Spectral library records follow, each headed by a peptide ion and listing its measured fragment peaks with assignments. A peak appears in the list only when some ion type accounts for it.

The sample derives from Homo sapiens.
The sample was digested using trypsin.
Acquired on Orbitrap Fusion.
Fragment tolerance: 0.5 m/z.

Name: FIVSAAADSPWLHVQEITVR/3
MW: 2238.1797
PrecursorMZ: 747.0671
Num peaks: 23
120.2 302 imm. F
159.2 188 imm. W
175.1 150 y1+
233.1 999 a2+
261.2 571 b2+
360.1 117 b3+
375.2 120 y3+
429.2 122 b4-H2O+
491.4 138 y8++
589.3 116 b6+
689.4 285 y11++ or b13-H2O++
733.0 605 y12++
790.5 130 y13++
826.1 262 y14++
844.4 194 y7+ or b9-H2O+
861.4 343 y15++
897.2 131 y16++
940.7 652 y17++
981.5 402 y8+
982.7 117 y8+ isotope
990.2 205 y18++
1094.6 132 y9+
1377.9 103 y11+
Probability correct: 99%